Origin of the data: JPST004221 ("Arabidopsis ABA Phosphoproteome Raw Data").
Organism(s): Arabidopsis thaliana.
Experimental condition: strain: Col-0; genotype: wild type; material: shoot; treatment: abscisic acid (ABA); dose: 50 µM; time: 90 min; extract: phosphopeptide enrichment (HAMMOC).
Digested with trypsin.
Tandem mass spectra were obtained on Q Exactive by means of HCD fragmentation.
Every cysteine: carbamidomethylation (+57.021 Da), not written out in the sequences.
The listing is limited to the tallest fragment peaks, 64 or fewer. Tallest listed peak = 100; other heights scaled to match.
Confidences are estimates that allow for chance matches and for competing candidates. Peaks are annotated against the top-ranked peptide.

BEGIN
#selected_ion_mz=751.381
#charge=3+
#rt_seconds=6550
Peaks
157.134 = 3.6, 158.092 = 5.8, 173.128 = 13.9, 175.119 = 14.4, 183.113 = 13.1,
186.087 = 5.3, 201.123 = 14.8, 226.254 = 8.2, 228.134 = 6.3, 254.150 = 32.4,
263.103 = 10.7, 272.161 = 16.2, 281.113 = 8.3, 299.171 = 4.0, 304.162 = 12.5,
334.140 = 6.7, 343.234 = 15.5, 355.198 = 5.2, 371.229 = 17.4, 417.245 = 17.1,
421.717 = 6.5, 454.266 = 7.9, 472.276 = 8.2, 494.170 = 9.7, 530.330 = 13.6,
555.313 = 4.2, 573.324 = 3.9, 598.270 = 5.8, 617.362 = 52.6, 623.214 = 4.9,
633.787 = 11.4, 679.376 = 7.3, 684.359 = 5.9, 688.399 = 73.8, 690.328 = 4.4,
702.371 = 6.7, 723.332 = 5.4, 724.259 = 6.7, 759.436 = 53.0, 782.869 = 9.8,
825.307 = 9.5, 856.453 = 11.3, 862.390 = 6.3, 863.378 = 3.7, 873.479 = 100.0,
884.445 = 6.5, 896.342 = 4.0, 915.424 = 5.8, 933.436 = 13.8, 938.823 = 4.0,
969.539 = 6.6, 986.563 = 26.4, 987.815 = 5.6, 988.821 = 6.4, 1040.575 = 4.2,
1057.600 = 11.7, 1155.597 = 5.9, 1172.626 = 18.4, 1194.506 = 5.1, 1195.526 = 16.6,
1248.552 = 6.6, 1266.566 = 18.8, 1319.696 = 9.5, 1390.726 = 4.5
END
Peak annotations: {"y1": 175.119, "y2": 304.162, "y3": 417.245, "y4": 530.330, "y5": 617.362, "y6": 688.399, "y7": 759.436, "y8": 873.479, "y9": 986.563, "y10": 1057.600, "y11": 1172.626, "y12": 1319.696, "y13": 1390.726, "b2": 201.123, "b3": 272.161, "b4": 371.229, "b5": 472.276, "b6": 573.324, "b7": 702.371, "b8": 862.390, "b9": 933.436, "b11": 1195.526, "b12": 1266.566, "y1-NH3": 158.092, "y8-NH3": 856.453, "y9-NH3": 969.539, "y10-NH3": 1040.575, "y11-NH3": 1155.597, "b2-H2O": 183.113, "b3-H2O": 254.150, "b5-H2O": 454.266, "b6-H2O": 555.313, "b7-H2O": 684.359, "b9-H2O": 915.424, "b12-H2O": 1248.552, "a2": 173.128, "a4": 343.234, "internal-NA": 186.087, "internal-LN": 228.134, "internal-FD": 263.103, "internal-ALN": 299.171, "internal-AFD": 334.140, "internal-CAFD": 494.170}
Proposed sequence: VTAVTTECAFDALNAASLLER (99%)
Molecular formula: C96H158N26O34S | Cleavages seen: 19 of 20 | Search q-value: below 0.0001